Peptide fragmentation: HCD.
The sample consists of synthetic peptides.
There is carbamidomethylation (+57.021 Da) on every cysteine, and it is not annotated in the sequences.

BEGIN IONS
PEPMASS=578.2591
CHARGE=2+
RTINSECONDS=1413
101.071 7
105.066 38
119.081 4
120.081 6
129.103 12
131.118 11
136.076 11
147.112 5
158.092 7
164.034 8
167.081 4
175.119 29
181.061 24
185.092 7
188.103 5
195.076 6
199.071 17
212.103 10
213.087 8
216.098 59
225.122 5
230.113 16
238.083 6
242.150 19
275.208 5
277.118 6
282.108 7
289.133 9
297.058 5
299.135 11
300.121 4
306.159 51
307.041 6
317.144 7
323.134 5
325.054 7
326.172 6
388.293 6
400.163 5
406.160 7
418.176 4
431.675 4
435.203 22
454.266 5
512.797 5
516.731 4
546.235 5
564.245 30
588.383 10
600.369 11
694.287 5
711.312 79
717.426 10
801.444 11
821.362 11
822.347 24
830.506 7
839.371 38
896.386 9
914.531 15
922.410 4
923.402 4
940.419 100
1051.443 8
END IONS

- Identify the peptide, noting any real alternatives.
  SQTQFEEMR, probability 99%

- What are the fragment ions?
  immonium Q 101.071; immonium F 120.081; y1-NH3 158.092; y1 175.119; a2 188.103; b2-NH3 199.071; internal QT-H2O 212.103; b2 216.098; internal QT 230.113; internal FE 277.118; y2-NH3 289.133; b3-H2O 299.135; b3-NH3 300.121; y2 306.159; b3 317.144; internal FEE 406.160; y3-NH3 418.176; y3 435.203; y4-H2O 546.235; y4 564.245; y5-NH3 694.287; y5 711.312; y6-H2O 821.362; y6-NH3 822.347; y6 839.371; y7-H2O 922.410; y7 940.419; y8-NH3 1051.443